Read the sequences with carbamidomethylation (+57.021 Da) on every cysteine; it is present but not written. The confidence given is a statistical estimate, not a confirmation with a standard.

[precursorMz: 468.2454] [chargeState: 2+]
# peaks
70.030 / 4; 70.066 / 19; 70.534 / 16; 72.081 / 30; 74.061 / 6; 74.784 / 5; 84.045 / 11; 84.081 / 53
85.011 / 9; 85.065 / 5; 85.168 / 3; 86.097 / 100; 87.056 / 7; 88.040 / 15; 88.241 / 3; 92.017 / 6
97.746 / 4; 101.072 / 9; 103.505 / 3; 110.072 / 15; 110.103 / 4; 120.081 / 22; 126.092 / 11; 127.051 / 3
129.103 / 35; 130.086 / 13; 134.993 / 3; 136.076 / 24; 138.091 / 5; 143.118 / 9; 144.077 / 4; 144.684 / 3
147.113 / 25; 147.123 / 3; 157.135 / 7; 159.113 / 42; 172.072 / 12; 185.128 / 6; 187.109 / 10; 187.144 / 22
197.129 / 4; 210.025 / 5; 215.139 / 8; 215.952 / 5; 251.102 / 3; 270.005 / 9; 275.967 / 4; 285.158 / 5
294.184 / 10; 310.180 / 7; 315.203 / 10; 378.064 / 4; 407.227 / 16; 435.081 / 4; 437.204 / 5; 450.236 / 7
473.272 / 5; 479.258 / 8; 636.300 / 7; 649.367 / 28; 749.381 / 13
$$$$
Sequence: SVINDPYK [0.99]
Modified residues: none
Molecular formula: C42H66N10O14
Calculated monoisotopic mass: 934.4760 Da
Neutral mass: 934.476 Da
Order not shown by the fragments: S1-V2, N4-D5
Ion assignments: P immonium 70.066 | V immonium 72.081 | K-NH3 immonium 84.081 | L/I immonium 86.097 | N immonium 87.056 | D immonium 88.040 | y1-H2O 129.103 | y1-NH3 130.086 | Y immonium 136.076 | y1 147.113 | a2 159.113 | b2 187.109 | y2 310.180 | y3 407.227 | y5 636.300 | y6 749.381

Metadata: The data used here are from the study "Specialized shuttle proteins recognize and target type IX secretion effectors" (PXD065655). Sample species: Flavobacterium johnsoniae. Sample details: strain: CJ1827 (streptomycin-resistant derivative of ATCC 17061); material: cell lysate; medium: Casitone Yeast Extract (CYE); extract: anti-GFP co-immunoprecipitation after DSSO cross-linking. Digestion was done with trypsin. Acquired on Q Exactive Plus. Peaks come from MaxQuant's processed lists, in which most multiply charged fragments are given as 1+.